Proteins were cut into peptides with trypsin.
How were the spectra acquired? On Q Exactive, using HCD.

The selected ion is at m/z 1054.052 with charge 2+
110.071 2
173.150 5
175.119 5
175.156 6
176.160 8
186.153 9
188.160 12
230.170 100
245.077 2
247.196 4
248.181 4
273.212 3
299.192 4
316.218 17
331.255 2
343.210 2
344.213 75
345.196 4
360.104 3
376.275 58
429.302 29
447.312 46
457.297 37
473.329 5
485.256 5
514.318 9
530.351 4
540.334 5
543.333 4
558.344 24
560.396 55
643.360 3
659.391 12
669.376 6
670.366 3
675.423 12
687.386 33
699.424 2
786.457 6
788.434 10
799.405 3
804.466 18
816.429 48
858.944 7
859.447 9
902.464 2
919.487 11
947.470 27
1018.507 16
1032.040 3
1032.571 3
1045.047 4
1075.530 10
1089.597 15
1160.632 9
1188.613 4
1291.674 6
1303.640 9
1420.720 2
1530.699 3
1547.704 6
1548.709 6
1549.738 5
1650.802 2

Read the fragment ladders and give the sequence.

Given a precursor m/z of 1054.052 and a charge of 2+, the neutral mass equals 2106.089 Da.

y ladder from the C-terminus, baseline water + proton = 19.018:
y1 376.275: +357.257 = K(+229.16)
y2 447.312: +71.037 = A
y3 560.396: +113.084 = L/I
y4 675.423: +115.027 = perhaps D
y5 804.466: +129.043 = E
y6 919.487: +115.021 = D
y7 1032.571: +113.084 = L/I
y8 1089.597: +57.026 = G
y9 1160.632: +71.035 = A
y10 1291.674: +131.042 = M
y11 1420.720: +129.046 = E
y13 1650.802: +230.082 = a gap that may be E + T (this step gives no order)
The gap from the last y ion to the whole peptide (MH+) is 456.29, which corresponds to a gap that may be A + R, or L/I + N, or Q + V, after taking off the terminal +229.16 (this step gives no order)

b series, read from the N-terminus, starting from a proton (1.007):
b1 344.213: +343.206 = N with the terminal +229.16
b2 457.297: +113.084 = L/I
b3 558.344: +101.047 = T
b4 687.386: +129.042 = E
b5 816.429: +129.043 = E
b6 947.470: +131.041 = M
b7 1018.507: +71.037 = A
b8 1075.530: +57.023 = G
b9 1188.613: +113.083 = L/I
b10 1303.640: +115.027 = D
b12 1547.704: +244.064 = a gap that may be D + E (this step gives no order)
MH+ minus water minus the last b ion: 541.38 = a gap, not read here

Partial sequence: [TMT6plex]-NLTEEMAGLDE(115.027 Da)LAK[TMT6plex]. Any L could be I.

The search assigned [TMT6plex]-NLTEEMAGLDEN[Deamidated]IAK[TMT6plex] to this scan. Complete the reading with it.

N[Deamidated] weighs 115.027, for the gap of 115.027.
Calculated mass 2106.092 Da; observed 2106.089 Da.

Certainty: secure
Peak annotations: 376.275 -> y1 +K[TMT6plex] | 447.312 -> y2 +A | 560.396 -> y3 +I | 675.423 -> y4 +N[Deamidated] | 804.466 -> y5 +E | 919.487 -> y6 +D | 1032.571 -> y7 +L | 1089.597 -> y8 +G | 1160.632 -> y9 +A | 1291.674 -> y10 +M | 1420.720 -> y11 +E | 1650.802 -> y13 +TE | 344.213 -> b1 +[TMT6plex]-N | 457.297 -> b2 +L | 558.344 -> b3 +T | 687.386 -> b4 +E | 816.429 -> b5 +E | 947.470 -> b6 +M | 1018.507 -> b7 +A | 1075.530 -> b8 +G | 1188.613 -> b9 +L | 1303.640 -> b10 +D | 1547.704 -> b12 +EN[Deamidated] | 786.457 -> y5-H2O | 902.464 -> y6-NH3 | 540.334 -> b3-H2O | 669.376 -> b4-H2O | 670.366 -> b4-NH3 | 799.405 -> b5-NH3 | 316.218 -> a1 | 429.302 -> a2 | 530.351 -> a3 | 659.391 -> a4 | 788.434 -> a5 | 1045.047 -> precursor-H2O^2 | 245.077 -> int. DE | 360.104 -> int. DEN[Deamidated] | 230.170 -> tag ion | 1548.709 -> b12 isotope